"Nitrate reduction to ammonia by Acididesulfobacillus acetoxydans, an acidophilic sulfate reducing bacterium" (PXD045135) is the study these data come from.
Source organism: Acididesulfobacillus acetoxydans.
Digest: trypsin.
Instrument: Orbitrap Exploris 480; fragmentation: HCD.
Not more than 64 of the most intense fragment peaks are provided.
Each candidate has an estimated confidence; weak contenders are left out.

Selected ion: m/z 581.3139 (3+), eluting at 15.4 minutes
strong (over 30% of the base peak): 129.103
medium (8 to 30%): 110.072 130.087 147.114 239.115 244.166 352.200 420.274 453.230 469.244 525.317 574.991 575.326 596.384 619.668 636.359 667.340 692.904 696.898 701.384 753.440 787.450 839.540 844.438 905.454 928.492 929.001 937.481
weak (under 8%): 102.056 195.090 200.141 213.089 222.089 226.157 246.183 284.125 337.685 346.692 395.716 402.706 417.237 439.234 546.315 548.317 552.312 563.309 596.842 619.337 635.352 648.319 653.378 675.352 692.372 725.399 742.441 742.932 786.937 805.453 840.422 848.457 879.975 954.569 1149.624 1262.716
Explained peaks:
* 525.317 = y5
* 725.399 = y7 +AE
* 840.422 = y8 +D
* 937.481 = y9 +P
* 469.244 = y9^2
* 701.384 = y13^2
* 692.372 = b6
* 346.692 = b6^2
* 805.453 = b7 +I
* 636.359 = y6-H2O
* 675.352 = b6-NH3
* 337.685 = b6-H2O^2
* 787.450 = b7-H2O
* 102.056 = imm. E
* 110.072 = imm. H
Best candidate: KDPIHTIPDAEPVGPR, 90%
Formula: C77H124N22O24
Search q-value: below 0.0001
Protein match: Dipicolinic acid synthetase, subunit B (DEACI_0974, A0A8S0VY25)
Protein positions: 67-82
Precursor neutral mass: 1740.920 Da
Likely also present: THLSLTHDPTLKGVPK, charge 3, m/z 582.00; its peaks: y1 147.114, b2 239.115, y2 244.166, b3 352.200, b4 439.234, y8 839.540, b8 905.454, y9 954.569